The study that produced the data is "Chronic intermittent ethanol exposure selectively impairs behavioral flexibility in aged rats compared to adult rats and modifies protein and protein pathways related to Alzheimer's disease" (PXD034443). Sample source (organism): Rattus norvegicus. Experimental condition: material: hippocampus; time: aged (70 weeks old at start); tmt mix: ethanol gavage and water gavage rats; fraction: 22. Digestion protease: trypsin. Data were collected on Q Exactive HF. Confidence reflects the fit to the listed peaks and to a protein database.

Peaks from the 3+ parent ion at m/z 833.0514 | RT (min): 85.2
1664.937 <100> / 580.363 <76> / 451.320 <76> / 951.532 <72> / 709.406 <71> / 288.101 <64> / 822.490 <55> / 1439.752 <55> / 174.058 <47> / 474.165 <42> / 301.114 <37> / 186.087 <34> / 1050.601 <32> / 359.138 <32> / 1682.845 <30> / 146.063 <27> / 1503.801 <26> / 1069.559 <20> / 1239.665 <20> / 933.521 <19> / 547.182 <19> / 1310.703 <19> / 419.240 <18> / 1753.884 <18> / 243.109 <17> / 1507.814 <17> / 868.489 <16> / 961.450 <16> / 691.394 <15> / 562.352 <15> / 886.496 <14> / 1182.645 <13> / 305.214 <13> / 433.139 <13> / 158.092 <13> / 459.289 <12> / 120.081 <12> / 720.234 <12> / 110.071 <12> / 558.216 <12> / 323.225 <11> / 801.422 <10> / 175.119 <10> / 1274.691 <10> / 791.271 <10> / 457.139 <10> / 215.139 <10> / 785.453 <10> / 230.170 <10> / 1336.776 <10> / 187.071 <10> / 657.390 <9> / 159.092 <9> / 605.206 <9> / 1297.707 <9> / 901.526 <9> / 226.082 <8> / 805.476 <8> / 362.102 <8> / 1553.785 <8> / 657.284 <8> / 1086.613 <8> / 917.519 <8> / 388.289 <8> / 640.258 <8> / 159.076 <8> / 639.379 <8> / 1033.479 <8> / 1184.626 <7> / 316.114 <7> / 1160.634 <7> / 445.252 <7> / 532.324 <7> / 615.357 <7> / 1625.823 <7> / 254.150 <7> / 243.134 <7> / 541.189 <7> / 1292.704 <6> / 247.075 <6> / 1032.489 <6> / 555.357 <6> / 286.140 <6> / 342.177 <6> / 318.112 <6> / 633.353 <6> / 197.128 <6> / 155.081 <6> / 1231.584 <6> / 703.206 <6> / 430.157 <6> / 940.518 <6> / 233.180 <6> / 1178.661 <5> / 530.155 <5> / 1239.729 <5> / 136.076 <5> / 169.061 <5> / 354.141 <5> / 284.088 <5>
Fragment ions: 451.32 = y1, 580.36 = y2, 709.41 = y3, 822.49 = y4, 951.53 = y5, 1050.60 = y6, 1178.66 = y7, 1292.70 = y8, 174.06 = b1, 288.10 = b2, 359.14 = b3, 474.17 = b4, 605.21 = b5, 720.23 = b6, 791.27 = b7, 562.35 = y2-H2O, 691.39 = y3-H2O, 933.52 = y5-H2O, 1274.69 = y8-H2O, 457.14 = b4-NH3, 703.21 = b6-NH3, 146.06 = a1, 158.09 = int. NA-CO, 159.08 = int. AD-CO, 186.09 = int. NA, 187.07 = int. AD, 215.14 = int. EL-CO, 243.11 = int. NQ, 243.13 = int. EL, 247.08 = int. DM, 286.14 = int. DAV, 301.11 = int. NAD, 316.11 = int. DAE, 318.11 = int. ADM, 342.18 = int. NQV, 362.10 = int. DMD, 430.16 = int. DAEN, 433.14 = int. ADMD, 305.21 = cleaved tag
Top candidate: (ac)-MNADMDAVDAENQVELEEK(tmtpro)
Assignment confidence: confident, 99%
Mods: acetylation on the N-terminus and a TMTpro tag on K19 | Chemical formula: C96[13C]7H166N24[15N]2O41S2 | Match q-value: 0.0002 | Observed mass: 2496.132 Da | Order taken from the database: V8-E11